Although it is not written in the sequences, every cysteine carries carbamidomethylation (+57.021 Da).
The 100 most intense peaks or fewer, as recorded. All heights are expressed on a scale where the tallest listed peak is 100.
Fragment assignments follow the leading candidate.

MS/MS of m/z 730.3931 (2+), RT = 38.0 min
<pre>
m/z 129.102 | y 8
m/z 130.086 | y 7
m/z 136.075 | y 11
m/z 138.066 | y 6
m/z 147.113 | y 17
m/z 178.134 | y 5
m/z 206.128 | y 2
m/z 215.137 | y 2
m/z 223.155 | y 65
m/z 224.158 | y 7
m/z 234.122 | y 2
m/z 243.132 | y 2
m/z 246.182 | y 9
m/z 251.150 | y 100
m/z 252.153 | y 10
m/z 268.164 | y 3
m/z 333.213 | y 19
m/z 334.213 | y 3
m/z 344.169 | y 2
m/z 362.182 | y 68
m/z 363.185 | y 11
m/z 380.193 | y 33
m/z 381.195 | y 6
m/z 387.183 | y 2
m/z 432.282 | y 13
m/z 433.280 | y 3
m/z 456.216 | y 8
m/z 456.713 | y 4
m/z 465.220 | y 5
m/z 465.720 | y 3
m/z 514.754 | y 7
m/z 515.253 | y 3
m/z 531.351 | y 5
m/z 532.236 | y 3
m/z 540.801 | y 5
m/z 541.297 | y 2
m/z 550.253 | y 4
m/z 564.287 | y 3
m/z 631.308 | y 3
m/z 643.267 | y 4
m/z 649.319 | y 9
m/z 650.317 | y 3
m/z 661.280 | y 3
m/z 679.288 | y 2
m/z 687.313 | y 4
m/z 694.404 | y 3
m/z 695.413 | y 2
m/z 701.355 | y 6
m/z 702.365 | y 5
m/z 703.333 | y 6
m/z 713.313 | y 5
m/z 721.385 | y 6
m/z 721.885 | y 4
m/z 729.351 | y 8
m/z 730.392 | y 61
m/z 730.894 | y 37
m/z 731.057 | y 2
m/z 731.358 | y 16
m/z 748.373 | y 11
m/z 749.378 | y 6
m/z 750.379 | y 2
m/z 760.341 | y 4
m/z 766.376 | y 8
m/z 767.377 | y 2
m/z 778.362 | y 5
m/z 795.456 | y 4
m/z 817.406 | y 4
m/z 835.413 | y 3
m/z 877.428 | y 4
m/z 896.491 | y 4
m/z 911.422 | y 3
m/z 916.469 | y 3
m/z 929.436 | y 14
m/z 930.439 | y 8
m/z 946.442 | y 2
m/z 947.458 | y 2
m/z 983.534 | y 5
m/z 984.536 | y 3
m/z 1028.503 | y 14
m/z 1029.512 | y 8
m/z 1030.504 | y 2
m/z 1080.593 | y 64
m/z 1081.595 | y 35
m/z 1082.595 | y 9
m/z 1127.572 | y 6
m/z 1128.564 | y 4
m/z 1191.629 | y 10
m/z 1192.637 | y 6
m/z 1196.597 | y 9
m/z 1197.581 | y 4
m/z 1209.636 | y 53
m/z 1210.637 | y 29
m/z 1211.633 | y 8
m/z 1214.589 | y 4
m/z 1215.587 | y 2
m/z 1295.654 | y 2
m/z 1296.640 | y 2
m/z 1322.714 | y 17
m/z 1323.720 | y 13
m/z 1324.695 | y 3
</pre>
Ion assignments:
| m/z | ion |
|---|---|
| 129.102 | y1-H2O |
| 130.086 | y1-NH3 |
| 136.075 | imm. Y |
| 147.113 | y1 |
| 215.137 | int LE-CO |
| 223.155 | a2 |
| 224.158 | a2 isotope |
| 243.132 | int LE |
| 246.182 | y2 |
| 251.150 | b2 |
| 252.153 | b2 isotope |
| 333.213 | y3 |
| 334.213 | y3 isotope |
| 362.182 | b3-H2O |
| 363.185 | b3-H2O isotope |
| 380.193 | b3 |
| 381.195 | b3 isotope |
| 432.282 | y4 |
| 456.216 | b8-H2O²⁺ |
| 456.713 | b8-H2O²⁺ isotope |
| 465.220 | b8²⁺ |
| 465.720 | b8²⁺ isotope |
| 514.754 | b9²⁺ |
| 515.253 | b9²⁺ isotope |
| 531.351 | y5 |
| 540.801 | y10²⁺ |
| 541.297 | y10²⁺ isotope |
| 550.253 | int PSTTY |
| 649.319 | int PSTTYV |
| 650.317 | int PSTTYV isotope |
| 721.385 | prec-H2O²⁺ |
| 721.885 | prec-H2O²⁺ isotope |
| 730.392 | prec²⁺ |
| 730.894 | prec²⁺ isotope |
| 766.376 | b7 |
| 767.377 | b7 isotope |
| 795.456 | y7 |
| 911.422 | b8-H2O |
| 929.436 | b8 |
| 930.439 | b8 isotope |
| 983.534 | y9 |
| 984.536 | y9 isotope |
| 1028.503 | b9 |
| 1029.512 | b9 isotope |
| 1080.593 | y10 |
| 1081.595 | y10 isotope |
| 1082.595 | y10 2nd isotope |
| 1127.572 | b10 |
| 1191.629 | y11-H2O |
| 1192.637 | y11-H2O isotope |
| 1196.597 | b11-H2O |
| 1209.636 | y11 |
| 1210.637 | y11 isotope |
| 1211.633 | y11 2nd isotope |
| 1295.654 | b12-H2O |
| 1322.714 | y12 |
| 1323.720 | y12 isotope |
Leading candidate: HLEPSTTYVVSVK (confidence 0.99)
Modifications: none
Chemical formula: C66H106N16O21
Mass error: -0.1 ppm
Intensity explained: 84%
Cleavages seen: 11 of 12
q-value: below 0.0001
Source protein: Putative IL-4 receptor (LOC127352297, A0A8C4IMX8)
Position in protein: 188-200
Order not fixed by the main ion series: S5-T6

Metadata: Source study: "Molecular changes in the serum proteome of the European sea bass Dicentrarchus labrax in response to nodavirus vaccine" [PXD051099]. The specimen is from Dicentrarchus labrax. Digest: trypsin. Spectra were acquired on Orbitrap Exploris 480.